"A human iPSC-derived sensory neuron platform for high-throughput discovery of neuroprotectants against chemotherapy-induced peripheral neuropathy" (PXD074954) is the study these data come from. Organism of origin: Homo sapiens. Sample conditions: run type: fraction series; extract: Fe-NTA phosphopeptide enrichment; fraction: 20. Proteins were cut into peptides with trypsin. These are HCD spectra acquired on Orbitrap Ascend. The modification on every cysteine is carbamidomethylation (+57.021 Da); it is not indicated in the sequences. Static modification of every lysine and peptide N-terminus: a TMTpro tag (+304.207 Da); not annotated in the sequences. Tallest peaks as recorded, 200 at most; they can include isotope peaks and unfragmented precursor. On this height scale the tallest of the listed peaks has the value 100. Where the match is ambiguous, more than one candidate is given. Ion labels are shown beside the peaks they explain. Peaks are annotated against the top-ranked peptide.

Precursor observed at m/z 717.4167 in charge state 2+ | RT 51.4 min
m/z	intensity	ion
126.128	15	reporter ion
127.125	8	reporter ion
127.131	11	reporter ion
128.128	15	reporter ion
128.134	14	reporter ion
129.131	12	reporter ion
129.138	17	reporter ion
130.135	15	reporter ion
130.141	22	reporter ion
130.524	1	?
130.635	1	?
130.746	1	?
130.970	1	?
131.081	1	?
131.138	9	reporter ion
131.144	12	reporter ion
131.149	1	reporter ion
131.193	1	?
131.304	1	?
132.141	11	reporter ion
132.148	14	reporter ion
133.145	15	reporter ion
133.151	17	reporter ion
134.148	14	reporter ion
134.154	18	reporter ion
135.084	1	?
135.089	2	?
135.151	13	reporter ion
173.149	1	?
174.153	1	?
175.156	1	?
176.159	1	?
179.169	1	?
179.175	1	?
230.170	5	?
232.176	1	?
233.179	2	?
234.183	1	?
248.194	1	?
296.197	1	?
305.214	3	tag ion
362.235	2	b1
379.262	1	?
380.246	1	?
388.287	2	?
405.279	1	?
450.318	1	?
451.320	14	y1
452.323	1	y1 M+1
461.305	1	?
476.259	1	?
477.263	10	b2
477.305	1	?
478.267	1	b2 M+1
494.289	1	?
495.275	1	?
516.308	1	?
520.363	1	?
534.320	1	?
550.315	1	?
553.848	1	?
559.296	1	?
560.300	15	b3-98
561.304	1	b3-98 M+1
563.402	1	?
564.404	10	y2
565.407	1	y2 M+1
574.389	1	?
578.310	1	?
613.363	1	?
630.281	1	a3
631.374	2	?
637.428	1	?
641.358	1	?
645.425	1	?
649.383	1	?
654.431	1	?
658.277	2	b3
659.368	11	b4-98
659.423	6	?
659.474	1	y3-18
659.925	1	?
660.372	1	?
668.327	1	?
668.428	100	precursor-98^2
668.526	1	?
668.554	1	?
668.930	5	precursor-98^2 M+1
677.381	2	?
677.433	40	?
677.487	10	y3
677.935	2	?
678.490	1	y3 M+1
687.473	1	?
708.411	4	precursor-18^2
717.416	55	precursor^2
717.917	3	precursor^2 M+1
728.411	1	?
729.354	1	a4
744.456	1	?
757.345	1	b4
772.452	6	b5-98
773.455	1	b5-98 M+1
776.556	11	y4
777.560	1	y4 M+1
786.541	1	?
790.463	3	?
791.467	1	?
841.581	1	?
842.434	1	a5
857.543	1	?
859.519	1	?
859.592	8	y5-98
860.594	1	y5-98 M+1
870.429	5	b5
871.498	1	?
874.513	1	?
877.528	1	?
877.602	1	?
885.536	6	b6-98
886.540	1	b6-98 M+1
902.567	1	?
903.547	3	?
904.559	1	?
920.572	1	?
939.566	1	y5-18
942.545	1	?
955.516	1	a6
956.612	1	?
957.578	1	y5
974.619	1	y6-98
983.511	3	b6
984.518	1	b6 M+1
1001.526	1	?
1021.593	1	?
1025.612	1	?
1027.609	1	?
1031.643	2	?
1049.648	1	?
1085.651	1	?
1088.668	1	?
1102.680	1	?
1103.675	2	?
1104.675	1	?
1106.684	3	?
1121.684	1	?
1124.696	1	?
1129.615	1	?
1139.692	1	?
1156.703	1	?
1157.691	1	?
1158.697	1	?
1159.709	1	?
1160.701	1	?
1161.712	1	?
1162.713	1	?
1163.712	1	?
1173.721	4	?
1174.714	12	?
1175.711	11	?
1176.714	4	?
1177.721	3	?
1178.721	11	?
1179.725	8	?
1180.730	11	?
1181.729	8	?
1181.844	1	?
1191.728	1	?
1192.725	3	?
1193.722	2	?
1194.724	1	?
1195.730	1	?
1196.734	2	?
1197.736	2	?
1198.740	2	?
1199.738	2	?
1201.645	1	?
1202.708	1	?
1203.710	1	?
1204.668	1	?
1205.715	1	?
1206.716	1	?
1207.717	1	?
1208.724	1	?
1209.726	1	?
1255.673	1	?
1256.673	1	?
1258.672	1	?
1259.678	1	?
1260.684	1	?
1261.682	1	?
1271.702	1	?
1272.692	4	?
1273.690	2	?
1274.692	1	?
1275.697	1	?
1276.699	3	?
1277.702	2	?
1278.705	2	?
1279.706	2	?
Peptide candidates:
1. GDT(ph)VLLK (confidence 0.99)
Modifications: phosphorylation on T3; Monoisotopic mass: 1432.8188 Da; Precursor error: +0.0 ppm; Share of listed intensity explained: 70%; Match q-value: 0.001; Measured neutral mass: 1432.819 Da; Residues whose order the peaks leave open: none